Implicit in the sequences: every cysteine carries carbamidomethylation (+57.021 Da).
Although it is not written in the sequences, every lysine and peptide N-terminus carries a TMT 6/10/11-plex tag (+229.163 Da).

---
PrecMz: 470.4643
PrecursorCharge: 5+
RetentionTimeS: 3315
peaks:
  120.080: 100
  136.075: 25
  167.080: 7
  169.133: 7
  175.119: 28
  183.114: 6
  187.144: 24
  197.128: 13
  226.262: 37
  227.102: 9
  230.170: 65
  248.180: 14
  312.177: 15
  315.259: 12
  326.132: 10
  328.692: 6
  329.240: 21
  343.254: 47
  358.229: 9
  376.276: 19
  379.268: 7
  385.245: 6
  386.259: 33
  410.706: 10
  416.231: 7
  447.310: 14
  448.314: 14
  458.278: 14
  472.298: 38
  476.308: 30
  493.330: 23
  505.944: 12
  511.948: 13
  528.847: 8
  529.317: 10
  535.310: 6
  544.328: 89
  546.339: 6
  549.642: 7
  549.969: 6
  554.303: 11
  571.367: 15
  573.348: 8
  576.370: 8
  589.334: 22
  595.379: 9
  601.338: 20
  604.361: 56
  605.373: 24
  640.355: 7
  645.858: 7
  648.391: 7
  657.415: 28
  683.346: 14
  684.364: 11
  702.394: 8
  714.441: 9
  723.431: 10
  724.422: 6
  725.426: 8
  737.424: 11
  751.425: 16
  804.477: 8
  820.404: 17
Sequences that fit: {"LEETIENLKHELEHR": 0.99}
Theoretical neutral mass: 2347.2902 Da; Precursor mass error: -2.1 ppm; From protein: Formin-1 (FMN1, Q68DA7); Residues: 762-776; Stretches of unproven order: E6-L8, L12-E13
Annotated peaks: 175.119 -> y1, 312.177 -> y2, 554.303 -> y4, 683.346 -> y5, 820.404 -> y6, 410.706 -> y6(2+), 589.334 -> y7(2+), 511.948 -> y10(3+), 549.642 -> y11(3+), 343.254 -> b1, 472.298 -> b2, 601.338 -> b3, 315.259 -> a1, 573.348 -> a3, 230.170 -> tag ion

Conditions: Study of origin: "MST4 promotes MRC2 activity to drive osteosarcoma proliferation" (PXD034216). Sampled organism(s): Homo sapiens. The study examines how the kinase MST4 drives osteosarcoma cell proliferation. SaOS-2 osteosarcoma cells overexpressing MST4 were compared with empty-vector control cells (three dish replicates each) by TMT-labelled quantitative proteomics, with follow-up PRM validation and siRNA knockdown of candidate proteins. Sample conditions: strain: SaOS-2; material: osteosarcoma cells; tmt mix: MST4 overexpression and empty vector control, three replicates each. The sample was digested using trypsin. MS instrument: Orbitrap Fusion | fragmentation: HCD.